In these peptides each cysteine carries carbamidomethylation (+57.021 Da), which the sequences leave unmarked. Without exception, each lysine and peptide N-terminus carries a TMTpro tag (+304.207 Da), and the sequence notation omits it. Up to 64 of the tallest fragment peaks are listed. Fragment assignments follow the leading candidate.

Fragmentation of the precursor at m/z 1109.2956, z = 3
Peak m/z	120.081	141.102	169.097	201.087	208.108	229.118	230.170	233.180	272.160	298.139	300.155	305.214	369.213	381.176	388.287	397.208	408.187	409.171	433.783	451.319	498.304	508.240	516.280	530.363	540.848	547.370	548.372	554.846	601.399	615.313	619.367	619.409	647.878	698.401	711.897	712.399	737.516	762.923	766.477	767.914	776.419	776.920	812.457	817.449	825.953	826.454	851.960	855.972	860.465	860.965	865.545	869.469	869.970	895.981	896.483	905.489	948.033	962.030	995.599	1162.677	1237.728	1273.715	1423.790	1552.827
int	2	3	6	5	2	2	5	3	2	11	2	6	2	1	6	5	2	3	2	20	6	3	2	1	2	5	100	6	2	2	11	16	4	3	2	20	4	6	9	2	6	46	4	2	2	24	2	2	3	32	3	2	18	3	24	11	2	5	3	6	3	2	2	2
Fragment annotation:
  451.319 y1 +K
  548.372 y2 +P
  619.409 y3 +A
  766.477 y4 +F
  865.545 y5 +V
  1162.677 y8 +PAE
  737.516 b1 +K
  433.783 b2²⁺ +E
  995.599 b3 +E
  498.304 b3²⁺
  554.846 b4²⁺ +I
  1237.728 b5 +E
  619.367 b5²⁺
  647.878 b6²⁺ +G
  1423.790 b7 +E
  712.399 b7²⁺
  1552.827 b8 +E
  776.920 b8²⁺
  826.454 b9²⁺ +V
  869.970 b10²⁺ +S
  905.489 b11²⁺ +A
  962.030 b12²⁺ +L
  530.363 y2-H2O
  601.399 y3-H2O
  1273.715 y9-NH3
  767.914 b8-H2O²⁺
  817.449 b9-H2O²⁺
  860.965 b10-H2O²⁺
  896.483 b11-H2O²⁺
  141.102 int(PA-CO)
  169.097 int(PA)
  201.087 int(AE)
  229.118 int(EV)
  272.160 int(SAL)
  298.139 int(PAE)
  300.155 int(IEG)
  397.208 int(PAEV)
  615.313 int(PAEVFA)
  120.081 immonium F
  305.214 tag ion
First choice: KEEIEGEEVSALIQPAEVFAPK
Match confidence: 0.99
Elemental formula: C132[13C]21H248N28[15N]6O46; Calculated monoisotopic mass: 3324.8639 Da; Precursor error: +0.3 ppm; Backbone bonds with an ion: 18 of 21; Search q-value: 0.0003; Protein match: SET binding factor 2 (Sbf2, A0A8I6A009); Location: 97-118; Species: Rattus norvegicus; Order not shown by the fragments: I13-Q14, P15-E17

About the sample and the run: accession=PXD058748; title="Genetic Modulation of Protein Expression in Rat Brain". The biological source of the sample is Rattus norvegicus. Sample details: material: whole brain. The proteins underwent trypsin digestion. Fragmentation: HCD; instrument: Orbitrap Fusion.